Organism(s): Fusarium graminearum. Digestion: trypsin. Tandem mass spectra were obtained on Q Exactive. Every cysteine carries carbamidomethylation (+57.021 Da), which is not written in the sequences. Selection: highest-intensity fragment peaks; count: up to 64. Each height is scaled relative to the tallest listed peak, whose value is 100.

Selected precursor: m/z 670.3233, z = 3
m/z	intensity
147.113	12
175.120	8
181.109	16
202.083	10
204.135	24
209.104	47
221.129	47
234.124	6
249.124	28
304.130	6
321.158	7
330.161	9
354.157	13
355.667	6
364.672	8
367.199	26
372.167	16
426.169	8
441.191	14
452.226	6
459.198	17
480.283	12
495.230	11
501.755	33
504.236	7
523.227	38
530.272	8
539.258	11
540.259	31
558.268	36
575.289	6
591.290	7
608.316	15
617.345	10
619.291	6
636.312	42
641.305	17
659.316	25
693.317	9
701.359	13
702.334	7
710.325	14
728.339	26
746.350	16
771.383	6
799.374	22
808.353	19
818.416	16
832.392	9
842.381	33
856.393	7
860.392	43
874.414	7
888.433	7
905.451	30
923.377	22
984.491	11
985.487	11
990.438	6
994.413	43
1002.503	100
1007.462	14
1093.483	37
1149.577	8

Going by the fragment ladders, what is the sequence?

The 3+ precursor ion, m/z 670.3233, has neutral mass 2007.948 Da.

y series (read from the C-terminus; start 19.018, water plus a proton):
y1 147.113: +128.095 = K
y2 204.135: +57.022 = G
y3 367.199: +163.064 = Y
y4 480.283: +113.084 = L/I
y5 617.345: +137.062 = H
y7 818.416: +201.071 = possibly N + S
y8 905.451: +87.035 = S
y9 1002.503: +97.052 = P
y10 1149.577: +147.074 = F
Beyond the last y ion, up to the whole peptide (MH+): 859.38 = unidentified residues

b series, reading in from the N-terminus, initial value a proton (1.007):
b2 209.104: +208.097 = possibly A + H
b3 372.167: +163.063 = Y
b4 459.198: +87.031 = S
b5 558.268: +99.070 = V
b6 659.316: +101.048 = T
b7 746.350: +87.034 = S
b8 860.392: +114.042 = N
b9 1007.462: +147.070 = F

Partial sequence: {208.097}YSVTSNFPS{201.071}HLYGK. I and L are not distinguished.

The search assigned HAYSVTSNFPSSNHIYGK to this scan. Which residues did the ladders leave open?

Gap 208.097 -> HA (208.096)
Gap 201.071 -> SN (201.075)
Calculated mass 2007.944 Da; observed 2007.948 Da.

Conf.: near certain, 99%
Assignments:
y1 147.11
a2 181.11
SN internal 202.08
y2 204.14
b2 209.10
b6-H2O^2 321.16
b6^2 330.16
b3-H2O 354.16
b7-H2O^2 364.67
y3 367.20
b3 372.17
b4-H2O 441.19
SNHI internal 452.23
b4 459.20
y4 480.28
b9-H2O^2 495.23
y9^2 501.76
b9^2 504.24
PSSNH internal 523.23
a5 530.27
b5-H2O 540.26
b5 558.27
y10^2 575.29
y5 617.35
PSSNHI internal 636.31
b6-H2O 641.31
b6 659.32
b7-H2O 728.34
b7 746.35
y7 818.42
a8 832.39
b8-H2O 842.38
b8 860.39
y8 905.45
y9-H2O 984.49
y9-H2O 13C 985.49
b9-NH3 990.44
y9 1002.50
b9 1007.46
y10 1149.58